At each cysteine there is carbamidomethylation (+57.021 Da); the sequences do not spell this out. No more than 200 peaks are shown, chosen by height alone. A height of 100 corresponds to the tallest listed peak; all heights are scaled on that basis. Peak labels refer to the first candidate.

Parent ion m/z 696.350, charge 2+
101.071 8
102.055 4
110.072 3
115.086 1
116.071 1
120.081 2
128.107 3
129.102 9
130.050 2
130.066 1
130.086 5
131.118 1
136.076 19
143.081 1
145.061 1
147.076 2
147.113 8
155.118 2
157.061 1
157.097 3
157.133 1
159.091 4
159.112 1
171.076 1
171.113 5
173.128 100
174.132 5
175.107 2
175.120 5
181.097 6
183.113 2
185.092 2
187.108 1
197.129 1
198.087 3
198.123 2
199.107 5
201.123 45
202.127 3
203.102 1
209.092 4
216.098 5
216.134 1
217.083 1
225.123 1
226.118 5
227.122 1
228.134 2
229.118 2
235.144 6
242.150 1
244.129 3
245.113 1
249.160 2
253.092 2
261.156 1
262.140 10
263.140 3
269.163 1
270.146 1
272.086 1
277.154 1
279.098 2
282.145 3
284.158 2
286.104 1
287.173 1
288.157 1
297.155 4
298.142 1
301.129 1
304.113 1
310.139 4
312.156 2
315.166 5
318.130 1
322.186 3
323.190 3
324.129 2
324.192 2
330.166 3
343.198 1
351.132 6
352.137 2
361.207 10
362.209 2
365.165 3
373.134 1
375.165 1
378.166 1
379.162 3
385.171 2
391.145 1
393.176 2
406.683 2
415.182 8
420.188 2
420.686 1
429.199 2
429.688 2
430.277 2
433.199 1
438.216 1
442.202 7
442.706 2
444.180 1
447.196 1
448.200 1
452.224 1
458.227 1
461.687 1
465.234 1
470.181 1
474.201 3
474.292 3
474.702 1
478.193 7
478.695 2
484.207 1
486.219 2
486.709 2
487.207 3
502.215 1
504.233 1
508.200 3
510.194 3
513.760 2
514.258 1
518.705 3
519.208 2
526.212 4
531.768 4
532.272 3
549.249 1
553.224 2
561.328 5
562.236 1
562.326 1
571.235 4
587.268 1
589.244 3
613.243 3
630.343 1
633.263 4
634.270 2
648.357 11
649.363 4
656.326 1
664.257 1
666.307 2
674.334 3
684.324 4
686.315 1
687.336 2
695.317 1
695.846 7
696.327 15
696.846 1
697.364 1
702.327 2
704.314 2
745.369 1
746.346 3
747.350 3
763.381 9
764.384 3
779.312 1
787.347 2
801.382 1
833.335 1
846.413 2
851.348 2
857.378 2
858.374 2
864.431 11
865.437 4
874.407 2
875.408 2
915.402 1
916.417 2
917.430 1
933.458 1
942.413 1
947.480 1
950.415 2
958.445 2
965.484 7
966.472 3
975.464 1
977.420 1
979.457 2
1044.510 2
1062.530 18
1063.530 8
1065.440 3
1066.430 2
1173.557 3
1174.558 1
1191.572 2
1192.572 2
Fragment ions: 147.113 is y1 +K; 262.140 is y2 +D; 361.207 is y3 +V; 474.292 is y4 +I; 561.328 is y5 +S; 648.357 is y6 +S; 763.381 is y7 +D; 864.431 is y8 +T; 965.484 is y9 +T; 1062.530 is y10 +P; 531.768 is y10++; 1191.572 is y11 +E; 201.123 is b2 +TV; 330.166 is b3 +E; 129.102 is y1-H2O; 130.086 is y1-NH3; 244.129 is y2-H2O; 245.113 is y2-NH3; 343.198 is y3-H2O; 630.343 is y6-H2O; 745.369 is y7-H2O; 846.413 is y8-H2O; 1173.557 is y11-H2O; 183.113 is b2-H2O; 312.156 is b3-H2O; 173.128 is a2; 687.336 is p-H2O++; 171.113 is internal PT-CO; 175.107 is internal TT-CO; 181.097 is internal PT-H2O; 185.092 is internal TT-H2O; 199.107 is internal PT; 203.102 is internal TT; 217.083 is internal TD; 229.118 is internal VE; 270.146 is internal SSI-H2O; 286.104 is internal TDS-H2O; 288.157 is internal SSI; 304.113 is internal TDS; 318.130 is internal TTD; 391.145 is internal TDSS; 415.182 is internal PTTD; 429.199 is internal EPTT; 502.215 is internal PTTDS; 589.244 is internal PTTDSS; 102.055 is imm. E; 174.132 is a2 isotope; 202.127 is b2 isotope; 362.209 is y3 isotope; 532.272 is y10++ isotope; 562.326 is y5 isotope; 649.363 is y6 isotope; 764.384 is y7 isotope; 865.437 is y8 isotope; 1063.530 is y10 isotope; 1174.558 is y11-H2O isotope; 1192.572 is y11 isotope
Ranking: {"TVEPTTDSSIVDK": "99%"}
Chemical formula: C58H98N14O25 | Calculated mass: 1390.6828 Da | Neutral mass: 1390.685 Da | Residues whose order the peaks leave open: T1-V2

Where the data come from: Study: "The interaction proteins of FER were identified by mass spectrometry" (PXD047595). The sample was taken from Arabidopsis thaliana. Sample details: genotype: FER-GFP transgenic; treatment: FER-GFP pull-down. Digest: trypsin. The instrument in this experiment was Q Exactive Plus; ions were fragmented by HCD.